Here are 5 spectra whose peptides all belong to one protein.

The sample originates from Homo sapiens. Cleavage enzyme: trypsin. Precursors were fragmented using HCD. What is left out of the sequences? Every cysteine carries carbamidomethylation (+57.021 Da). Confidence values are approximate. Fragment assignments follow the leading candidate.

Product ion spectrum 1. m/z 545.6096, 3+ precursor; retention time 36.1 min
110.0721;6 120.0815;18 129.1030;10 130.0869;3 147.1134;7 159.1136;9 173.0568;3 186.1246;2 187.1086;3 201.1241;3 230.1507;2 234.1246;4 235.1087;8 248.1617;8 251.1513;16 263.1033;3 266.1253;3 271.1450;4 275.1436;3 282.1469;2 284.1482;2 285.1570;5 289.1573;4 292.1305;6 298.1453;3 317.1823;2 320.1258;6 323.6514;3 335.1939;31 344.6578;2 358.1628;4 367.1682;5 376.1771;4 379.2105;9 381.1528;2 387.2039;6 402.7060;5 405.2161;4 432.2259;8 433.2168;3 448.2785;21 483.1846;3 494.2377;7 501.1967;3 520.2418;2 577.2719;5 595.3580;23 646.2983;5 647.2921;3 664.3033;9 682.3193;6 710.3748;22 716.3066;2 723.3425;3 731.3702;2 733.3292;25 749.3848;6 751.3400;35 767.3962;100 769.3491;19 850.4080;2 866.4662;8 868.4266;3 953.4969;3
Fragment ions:
  110.0721 imm(H)
  120.0815 imm(F)
  129.1030 y(1)-H2O+
  130.0869 y(1)-NH3+
  147.1134 y(1)+
  159.1136 internal SV-CO
  173.0568 internal GN(+0.98)
  187.1086 internal SV
  201.1241 internal IS
  230.1507 y(2)-H2O+
  235.1087 internal N(+0.98)F-CO
  248.1617 y(2)+
  251.1513 b(2)+
  263.1033 internal N(+0.98)F
  266.1253 internal HQ
  298.1453 b(5)++
  317.1823 y(3)-H2O+
  320.1258 internal GN(+0.98)F
  335.1939 y(3)+
  376.1771 b(7)-H2O++
  379.2105 b(3)+
  381.1528 internal HQD
  448.2785 y(4)+
  494.2377 b(4)+
  577.2719 b(5)-H2O+
  664.3033 b(6)-H2O+
  682.3193 b(6)+
  710.3748 y(6)+
  749.3848 y(7)-H2O+
  751.3400 b(7)-H2O+
  767.3962 y(7)+
  769.3491 b(7)+
  850.4080 b(8)-H2O+
  866.4662 y(8)+
  868.4266 b(8)+
  953.4969 y(9)+
Putative IDs:
1. LHQDTSSVGN(+0.98)FISTK (almost certain, 99%)

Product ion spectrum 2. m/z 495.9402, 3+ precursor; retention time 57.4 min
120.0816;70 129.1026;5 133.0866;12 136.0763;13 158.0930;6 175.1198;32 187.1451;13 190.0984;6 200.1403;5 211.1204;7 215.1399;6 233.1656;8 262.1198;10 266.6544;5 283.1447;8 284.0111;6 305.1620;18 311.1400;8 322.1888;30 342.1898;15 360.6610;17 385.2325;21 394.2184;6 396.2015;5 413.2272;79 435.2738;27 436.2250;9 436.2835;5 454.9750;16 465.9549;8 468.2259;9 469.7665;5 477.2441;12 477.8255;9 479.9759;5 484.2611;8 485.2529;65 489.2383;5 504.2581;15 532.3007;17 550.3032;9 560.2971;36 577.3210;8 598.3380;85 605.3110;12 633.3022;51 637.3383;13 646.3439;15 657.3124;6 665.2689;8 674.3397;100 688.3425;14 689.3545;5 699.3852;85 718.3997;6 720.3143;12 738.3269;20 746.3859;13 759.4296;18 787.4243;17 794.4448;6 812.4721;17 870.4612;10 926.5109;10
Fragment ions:
  120.0816 imm(F)
  136.0763 imm(Y)
  158.0930 y(1)-NH3+
  175.1198 y(1)+
  187.1451 internal LT-CO
  215.1399 internal LT
  262.1198 internal FN
  283.1447 internal YF-CO
  305.1620 y(2)-NH3+
  311.1400 internal YF
  322.1888 y(2)+
  342.1898 b(3)+
  385.2325 a(4)+
  394.2184 b(7)++
  396.2015 b(4)-NH3+
  413.2272 b(4)+
  436.2250 b(8)-NH3++
  468.2259 y(3)-NH3+
  485.2529 y(3)+
  532.3007 a(5)+
  560.2971 b(5)+
  598.3380 y(4)+
  646.3439 a(6)+
  657.3124 b(6)-NH3+
  674.3397 b(6)+
  699.3852 y(5)+
  759.4296 a(7)+
  787.4243 b(7)+
  812.4721 y(6)+
  870.4612 b(8)-H2O+
  926.5109 y(7)+
Putative IDs:
1. RGQAFNLTLYFR (almost certain, 99%)

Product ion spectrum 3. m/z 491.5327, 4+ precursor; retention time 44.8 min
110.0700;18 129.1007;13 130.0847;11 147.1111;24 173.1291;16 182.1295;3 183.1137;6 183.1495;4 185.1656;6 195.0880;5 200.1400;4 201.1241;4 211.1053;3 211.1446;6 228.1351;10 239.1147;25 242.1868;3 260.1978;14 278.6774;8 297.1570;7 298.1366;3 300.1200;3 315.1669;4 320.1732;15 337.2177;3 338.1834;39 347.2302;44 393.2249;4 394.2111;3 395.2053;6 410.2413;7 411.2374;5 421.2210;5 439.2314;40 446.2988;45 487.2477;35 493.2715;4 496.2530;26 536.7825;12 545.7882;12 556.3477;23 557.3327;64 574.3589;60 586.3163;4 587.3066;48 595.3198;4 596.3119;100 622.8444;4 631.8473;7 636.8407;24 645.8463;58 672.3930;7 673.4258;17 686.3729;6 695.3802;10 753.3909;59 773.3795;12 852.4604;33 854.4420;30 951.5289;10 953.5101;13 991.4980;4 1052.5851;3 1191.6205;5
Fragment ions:
  110.0700 imm(H)
  130.0847 y(1)-NH3+
  147.1111 y(1)+
  173.1291 a(2)+
  183.1137 b(2)-H2O+
  200.1400 internal VQ-CO
  201.1241 b(2)+
  228.1351 internal VQ
  239.1147 internal HT
  242.1868 y(2)-H2O+
  260.1978 y(2)+
  278.6774 y(5)-H2O++
  297.1570 internal QVS-H2O
  300.1200 internal PSD
  315.1669 internal QVS
  320.1732 b(3)-H2O+
  337.2177 y(6)++
  338.1834 b(3)+
  347.2302 y(3)+
  411.2374 a(4)+
  421.2210 b(4)-H2O+
  439.2314 b(4)+
  446.2988 y(4)+
  556.3477 y(5)-H2O+
  557.3327 y(5)-NH3+
  574.3589 y(5)+
  587.3066 b(11)-H2O++
  596.3119 b(11)++
  636.8407 b(12)-H2O++
  645.8463 b(12)++
  673.4258 y(6)+
  686.3729 b(13)-H2O++
  695.3802 b(13)++
  852.4604 b(16)++
  1191.6205 b(11)+
Putative IDs:
1. SLHTPSLRPSDVVQVSLK (almost certain, 99%)

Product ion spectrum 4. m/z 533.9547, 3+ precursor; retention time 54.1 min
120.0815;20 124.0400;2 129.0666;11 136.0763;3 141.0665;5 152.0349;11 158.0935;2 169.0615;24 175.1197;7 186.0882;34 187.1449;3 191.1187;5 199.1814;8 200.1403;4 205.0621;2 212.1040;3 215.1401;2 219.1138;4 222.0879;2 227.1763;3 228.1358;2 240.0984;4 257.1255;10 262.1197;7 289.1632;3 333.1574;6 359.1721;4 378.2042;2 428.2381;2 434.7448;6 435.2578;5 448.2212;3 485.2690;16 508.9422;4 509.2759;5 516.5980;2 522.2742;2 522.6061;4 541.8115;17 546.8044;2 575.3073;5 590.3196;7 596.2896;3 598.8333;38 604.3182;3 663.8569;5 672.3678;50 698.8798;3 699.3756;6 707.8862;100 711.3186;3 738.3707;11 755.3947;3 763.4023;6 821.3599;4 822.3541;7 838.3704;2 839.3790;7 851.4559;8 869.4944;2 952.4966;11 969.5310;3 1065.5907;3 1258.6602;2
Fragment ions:
  120.0815 imm(F)
  136.0763 imm(Y)
  158.0935 a(2)+
  169.0615 b(2)-NH3+
  175.1197 y(1)+
  186.0882 b(2)+
  187.1449 internal LT-CO
  191.1187 internal AF-CO
  200.1403 internal NL-CO
  215.1401 internal LT
  219.1138 internal AF
  228.1358 internal NL
  240.0984 b(3)-NH3+
  257.1255 b(3)+
  262.1197 internal FN
  289.1632 y(2)+
  333.1574 internal AFN
  378.2042 y(5)++
  428.2381 y(3)-NH3+
  434.7448 y(6)++
  485.2690 y(7)++
  541.8115 y(8)++
  575.3073 y(4)-NH3+
  590.3196 y(9)-NH3++
  598.8333 y(9)++
  663.8569 y(10)-NH3++
  672.3678 y(10)++
  698.8798 y(11)-H2O++
  699.3756 y(11)-NH3++
  707.8862 y(11)++
  738.3707 y(5)-NH3+
  755.3947 y(5)+
  763.4023 y(12)-NH3++
  851.4559 y(6)-NH3+
  952.4966 y(7)-NH3+
  969.5310 y(7)+
  1065.5907 y(8)-NH3+
Putative IDs:
1. GQAFNLTLYFRNR (almost certain, 99%)

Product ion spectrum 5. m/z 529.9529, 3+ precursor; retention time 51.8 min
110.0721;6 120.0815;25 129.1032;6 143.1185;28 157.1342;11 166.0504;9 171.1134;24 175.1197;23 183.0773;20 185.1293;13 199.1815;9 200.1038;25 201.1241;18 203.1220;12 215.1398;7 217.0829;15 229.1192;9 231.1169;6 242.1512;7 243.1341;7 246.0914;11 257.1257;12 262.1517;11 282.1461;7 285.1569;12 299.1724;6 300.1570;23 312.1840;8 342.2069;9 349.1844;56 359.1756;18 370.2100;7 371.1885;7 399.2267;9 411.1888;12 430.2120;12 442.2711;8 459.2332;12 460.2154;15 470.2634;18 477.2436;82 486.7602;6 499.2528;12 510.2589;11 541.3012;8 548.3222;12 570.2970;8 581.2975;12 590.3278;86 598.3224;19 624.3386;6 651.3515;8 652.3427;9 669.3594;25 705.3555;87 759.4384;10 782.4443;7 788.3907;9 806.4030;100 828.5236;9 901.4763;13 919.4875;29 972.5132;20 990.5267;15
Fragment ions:
  143.1185 internal GL-CO
  157.1342 internal AL-CO
  171.1134 internal GL
  175.1197 y(1)+
  183.0773 b(2)-NH3+
  185.1293 internal AL
  200.1038 b(2)+
  201.1241 internal EV-CO
  215.1398 internal LT
  217.0829 internal TD
  229.1192 internal EV
  242.1512 internal LQ
  243.1341 internal LE
  257.1257 b(3)+
  262.1517 y(2)+
  282.1461 internal GLE-H2O
  299.1724 internal QGL
  300.1570 internal GLE
  349.1844 y(3)+
  370.2100 b(4)+
  399.2267 internal GLEV
  459.2332 y(4)-H2O+
  460.2154 y(4)-NH3+
  477.2436 y(4)+
  486.7602 y(9)-H2O++
  499.2528 b(5)+
  581.2975 b(6)-NH3+
  590.3278 y(5)+
  598.3224 b(6)+
  651.3515 b(7)-H2O+
  669.3594 b(7)+
  705.3555 y(6)+
  782.4443 b(8)+
  788.3907 y(7)-H2O+
  806.4030 y(7)+
  901.4763 y(8)-H2O+
  919.4875 y(8)+
  972.5132 y(9)-H2O+
  990.5267 y(9)+
Putative IDs:
1. AQGLEVALTDLQSSR (almost certain, 99%)

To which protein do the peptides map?
Protein-glutamine gamma-glutamyltransferase 5 (TGM5, O43548).

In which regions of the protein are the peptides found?
AQGLEVALTDLQSSR (2-16), RGQAFNLTLYFR (35-46), GQAFNLTLYFRNR (36-48), LHQDTSSVGNFISTK (416-430), SLHTPSLRPSDVVQVSLK (493-510).

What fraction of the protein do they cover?
62 of its 720 residues (9%).